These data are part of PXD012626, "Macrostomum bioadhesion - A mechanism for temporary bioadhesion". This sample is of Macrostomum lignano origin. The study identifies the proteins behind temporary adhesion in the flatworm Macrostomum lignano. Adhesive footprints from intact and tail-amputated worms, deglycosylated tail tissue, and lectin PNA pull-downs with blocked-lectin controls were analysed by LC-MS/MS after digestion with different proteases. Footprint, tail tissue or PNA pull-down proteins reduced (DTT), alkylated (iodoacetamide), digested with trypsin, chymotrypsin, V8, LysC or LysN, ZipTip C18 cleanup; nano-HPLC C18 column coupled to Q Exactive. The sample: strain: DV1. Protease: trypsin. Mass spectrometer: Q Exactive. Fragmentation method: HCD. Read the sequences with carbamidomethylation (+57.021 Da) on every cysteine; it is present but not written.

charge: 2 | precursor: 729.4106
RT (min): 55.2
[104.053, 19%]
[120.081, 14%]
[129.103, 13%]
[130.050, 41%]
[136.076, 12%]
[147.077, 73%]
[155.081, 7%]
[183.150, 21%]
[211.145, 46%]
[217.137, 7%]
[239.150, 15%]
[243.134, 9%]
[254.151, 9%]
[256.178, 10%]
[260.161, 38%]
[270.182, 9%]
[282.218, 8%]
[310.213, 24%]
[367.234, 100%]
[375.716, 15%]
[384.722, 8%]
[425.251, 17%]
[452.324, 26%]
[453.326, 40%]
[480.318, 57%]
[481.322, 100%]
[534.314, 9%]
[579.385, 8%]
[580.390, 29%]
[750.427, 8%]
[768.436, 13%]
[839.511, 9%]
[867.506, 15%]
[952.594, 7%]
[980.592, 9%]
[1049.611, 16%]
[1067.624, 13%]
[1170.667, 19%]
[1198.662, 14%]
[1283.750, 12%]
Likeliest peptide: VRPTVQSVLSMLQ
P(correct): 99%
Modified residues: none
Precursor mass error: -0.4 ppm
Share of listed intensity explained: 41%
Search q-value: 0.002
Precursor neutral mass: 1456.807 Da
Peptide ends: one end was not made by the enzyme
Order not shown by the fragments: V1-R2, P3-S7
Annotation:
[104.053, 19%] = imm. M
[120.081, 14%] = none
[129.103, 13%] = none
[130.050, 41%] = y1-NH3
[136.076, 12%] = none
[147.077, 73%] = y1
[155.081, 7%] = none
[183.150, 21%] = none
[211.145, 46%] = none
[217.137, 7%] = none
[239.150, 15%] = b2-NH3
[243.134, 9%] = y2-NH3
[254.151, 9%] = none
[256.178, 10%] = b2
[260.161, 38%] = y2
[270.182, 9%] = none
[282.218, 8%] = none
[310.213, 24%] = none
[367.234, 100%] = none
[375.716, 15%] = b7-H2O²⁺
[384.722, 8%] = b7²⁺
[425.251, 17%] = b8-H2O²⁺
[452.324, 26%] = none
[453.326, 40%] = none
[480.318, 57%] = none
[481.322, 100%] = none
[534.314, 9%] = b10²⁺
[579.385, 8%] = none
[580.390, 29%] = none
[750.427, 8%] = b7-H2O
[768.436, 13%] = b7
[839.511, 9%] = a8
[867.506, 15%] = b8
[952.594, 7%] = a9
[980.592, 9%] = b9
[1049.611, 16%] = b10-H2O
[1067.624, 13%] = b10
[1170.667, 19%] = a11
[1198.662, 14%] = b11
[1283.750, 12%] = none